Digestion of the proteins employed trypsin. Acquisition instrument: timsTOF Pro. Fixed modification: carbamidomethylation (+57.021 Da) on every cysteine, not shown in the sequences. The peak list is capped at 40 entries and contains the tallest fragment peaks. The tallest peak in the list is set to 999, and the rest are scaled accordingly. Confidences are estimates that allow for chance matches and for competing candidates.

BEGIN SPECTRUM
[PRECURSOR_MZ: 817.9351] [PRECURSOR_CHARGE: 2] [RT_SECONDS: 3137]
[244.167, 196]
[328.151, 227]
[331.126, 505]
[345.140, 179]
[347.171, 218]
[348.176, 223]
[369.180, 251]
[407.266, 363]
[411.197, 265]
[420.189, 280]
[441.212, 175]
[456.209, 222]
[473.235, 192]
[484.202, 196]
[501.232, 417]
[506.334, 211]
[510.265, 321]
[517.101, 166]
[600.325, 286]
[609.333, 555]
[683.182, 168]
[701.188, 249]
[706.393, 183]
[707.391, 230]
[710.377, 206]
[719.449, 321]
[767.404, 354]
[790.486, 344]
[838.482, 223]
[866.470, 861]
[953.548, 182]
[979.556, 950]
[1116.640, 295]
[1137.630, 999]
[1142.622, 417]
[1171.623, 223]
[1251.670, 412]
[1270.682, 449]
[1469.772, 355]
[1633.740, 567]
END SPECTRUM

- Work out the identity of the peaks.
  411.197 is b4, 510.265 is b5, 609.333 is b6, 710.377 is b7, 767.404 is b8, 866.470 is b9, 979.556 is b10, 1142.622 is b11, 600.325 is b12^2, 1270.682 is b13, 1469.772 is b15, 347.171 is y3-H2O, 838.482 is a9, 420.189 is YGAQ internal

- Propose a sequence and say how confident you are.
  TATHVVTGVLYGAQAF
Estimated confidence: 0.99

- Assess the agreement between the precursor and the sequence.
  The deviation from the calculated m/z of 817.9305 is +5.6 ppm.